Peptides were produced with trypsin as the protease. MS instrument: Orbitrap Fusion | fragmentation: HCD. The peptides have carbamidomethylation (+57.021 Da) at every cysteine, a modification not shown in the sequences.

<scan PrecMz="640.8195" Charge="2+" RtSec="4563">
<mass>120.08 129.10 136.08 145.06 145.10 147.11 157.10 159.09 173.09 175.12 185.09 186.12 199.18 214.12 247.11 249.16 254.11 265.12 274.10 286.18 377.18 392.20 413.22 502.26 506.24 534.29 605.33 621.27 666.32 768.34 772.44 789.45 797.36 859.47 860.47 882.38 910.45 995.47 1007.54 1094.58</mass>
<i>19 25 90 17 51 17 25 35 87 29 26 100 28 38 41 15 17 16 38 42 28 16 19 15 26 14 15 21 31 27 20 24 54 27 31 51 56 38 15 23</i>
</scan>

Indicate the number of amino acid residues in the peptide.
Length: 11 residues.

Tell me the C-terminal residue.
K = lysine.

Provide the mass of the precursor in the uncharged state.
Taking the proton mass 1.00728 off the m/z and then multiplying by 2 gives 1279.624 Da.

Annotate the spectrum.
y1+ (147.11) | y3+ (392.20) | y4+ (506.24) | y5+ (621.27) | y6+ (768.34) | y7+ (882.38) | y8+ (995.47) | b2+ (173.09) | b3+ (286.18) | y1-H2O+ (129.10) | a2+ (145.10) | imm. F (120.08)

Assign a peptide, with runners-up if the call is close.
TAIINFDNNMK
Estimated confidence: confident
Probably mixed in: SGEVLMFENTR [z=2] - b2+ (145.06) | y1+ (175.12) | b3+ (274.10) | y5+ (666.32) | y6+ (797.36) | y7+ (910.45)